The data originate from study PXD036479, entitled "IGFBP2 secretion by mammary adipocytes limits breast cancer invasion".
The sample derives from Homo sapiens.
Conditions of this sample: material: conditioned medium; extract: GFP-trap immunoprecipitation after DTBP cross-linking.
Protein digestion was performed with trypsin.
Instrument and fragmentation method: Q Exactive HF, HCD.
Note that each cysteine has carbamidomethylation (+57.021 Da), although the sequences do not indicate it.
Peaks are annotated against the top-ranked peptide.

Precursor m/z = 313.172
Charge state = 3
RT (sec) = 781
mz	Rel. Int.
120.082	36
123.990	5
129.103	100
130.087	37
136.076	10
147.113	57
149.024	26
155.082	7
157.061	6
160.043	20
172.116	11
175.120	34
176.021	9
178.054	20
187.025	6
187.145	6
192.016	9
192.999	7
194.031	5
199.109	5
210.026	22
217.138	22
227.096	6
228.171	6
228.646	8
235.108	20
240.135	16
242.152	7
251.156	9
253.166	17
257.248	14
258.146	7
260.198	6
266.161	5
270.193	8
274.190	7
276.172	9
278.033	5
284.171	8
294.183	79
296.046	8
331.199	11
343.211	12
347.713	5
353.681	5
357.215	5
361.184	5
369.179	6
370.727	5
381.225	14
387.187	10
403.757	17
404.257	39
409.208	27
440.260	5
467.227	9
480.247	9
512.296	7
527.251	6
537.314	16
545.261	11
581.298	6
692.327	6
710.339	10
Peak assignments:
mz,ion
147.113,y1 +K
294.183,y2 +F
409.208,y3 +D
480.247,y4 +A
581.298,y5 +T
710.339,y6 +E
228.171,b2 +VK
357.215,b3 +E
129.103,y1-18
130.087,y1-17
276.172,y2-18
692.327,y6-18
120.082,immonium F
Match: VKETADFK, confident
Modifications: none
Monoisotopic mass: 936.4916 Da
Intensity explained: 41%
Protein: Filamin-A (FLNA, P21333)
Protein positions: 497-504
Organism: Homo sapiens
Order not fixed by the main ion series: V1-K2